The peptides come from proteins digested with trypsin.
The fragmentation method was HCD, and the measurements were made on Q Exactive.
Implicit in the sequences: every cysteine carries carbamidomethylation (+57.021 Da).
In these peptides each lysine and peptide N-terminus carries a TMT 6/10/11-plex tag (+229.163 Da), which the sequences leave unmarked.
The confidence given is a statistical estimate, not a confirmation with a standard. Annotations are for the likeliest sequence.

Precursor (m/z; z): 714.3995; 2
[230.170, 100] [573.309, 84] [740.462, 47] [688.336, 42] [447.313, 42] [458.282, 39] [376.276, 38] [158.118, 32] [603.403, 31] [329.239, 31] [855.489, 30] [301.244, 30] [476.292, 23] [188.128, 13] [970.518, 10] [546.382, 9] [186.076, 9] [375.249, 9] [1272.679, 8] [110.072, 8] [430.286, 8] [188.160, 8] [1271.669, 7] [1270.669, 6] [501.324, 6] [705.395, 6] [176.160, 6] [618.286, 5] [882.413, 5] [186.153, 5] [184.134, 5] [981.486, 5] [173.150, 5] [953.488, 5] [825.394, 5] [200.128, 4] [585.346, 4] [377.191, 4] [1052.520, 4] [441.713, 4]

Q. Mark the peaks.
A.
376.28: y1 +K
447.31: y2 +A
546.38: y3 +V
603.40: y4 +G
740.46: y5 +H
855.49: y6 +D
970.52: y7 +N(+0.98)
329.24: b1 +V
458.28: b2 +E
573.31: b3 +N(+0.98)
688.34: b4 +D
825.39: b5 +H
882.41: b6 +G
441.71: b6++
981.49: b7 +V
1052.52: b8 +A
953.49: y7-NH3
301.24: a1
430.29: a2
705.40: parent-H2O++
110.07: Imm-H
230.17: whole tag

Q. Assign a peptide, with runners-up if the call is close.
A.
1) VEN(+0.98)DHGVAK, very strong, 99%